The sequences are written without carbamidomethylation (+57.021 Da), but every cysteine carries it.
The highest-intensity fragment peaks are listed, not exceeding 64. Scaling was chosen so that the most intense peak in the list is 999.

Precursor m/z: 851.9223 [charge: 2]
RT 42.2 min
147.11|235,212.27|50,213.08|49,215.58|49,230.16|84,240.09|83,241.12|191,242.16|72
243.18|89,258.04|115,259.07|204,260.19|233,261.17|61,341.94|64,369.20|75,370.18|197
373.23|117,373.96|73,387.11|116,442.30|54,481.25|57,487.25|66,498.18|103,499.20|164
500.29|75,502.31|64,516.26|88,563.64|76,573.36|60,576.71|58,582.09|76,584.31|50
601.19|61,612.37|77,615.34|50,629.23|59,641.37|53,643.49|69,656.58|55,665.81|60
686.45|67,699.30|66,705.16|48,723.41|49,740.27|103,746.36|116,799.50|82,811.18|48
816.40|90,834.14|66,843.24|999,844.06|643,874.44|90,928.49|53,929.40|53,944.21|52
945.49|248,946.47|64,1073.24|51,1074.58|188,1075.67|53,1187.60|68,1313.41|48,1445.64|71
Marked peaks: 147.11: y1, 260.19: y2, 373.23: y3, 502.31: y4, 746.36: y6, 874.44: y7, 945.49: y8, 1074.58: y9, 1187.60: y10, 1445.64: y12, 723.41: y12++, 258.04: b2, 387.11: b3, 516.26: b4, 629.23: b5, 243.18: y2-NH3, 928.49: y8-NH3, 240.09: b2-H2O, 241.12: b2-NH3, 369.20: b3-H2O, 370.18: b3-NH3, 498.18: b4-H2O, 499.20: b4-NH3, 612.37: b5-NH3, 740.27: b6-H2O, 1313.41: b11-NH3, 230.16: a2, 843.24: precursor-H2O++, 500.29: b4-NH3 13C, 946.47: y8 13C, 1075.67: y9 13C
Suggested sequence: QEEELQ[+0.9840]AKDEELLK
ID confidence: high, 95%
Modifications: deamidation on Q6 | Calculated monoisotopic mass: 1701.8309 Da | Precursor mass error: -0.5 ppm | Explained intensity: 61% | Bonds covered: 11 of 13 | From protein: Myosin-10 (MYH10, P35580) | Protein's organism: Homo sapiens | Precursor neutral mass: 1701.830 Da | Stretches of unproven order: Q1-E2, D9-E10

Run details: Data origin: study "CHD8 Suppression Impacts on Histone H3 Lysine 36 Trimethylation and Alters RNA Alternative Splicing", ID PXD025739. Origin (species): Homo sapiens. Sample conditions: strain: iPSC-derived neural progenitor line GM8330-8; material: nuclear fraction; treatment: CHD8 immunoprecipitation (antibody NB100-60418, C-terminal); extract: co-immunoprecipitate, in-gel trypsin digest. Digestion protease: trypsin. The measurements used Orbitrap Fusion as the mass spectrometer and HCD for fragmentation. Expect fragment mass errors of up to 0.5 m/z.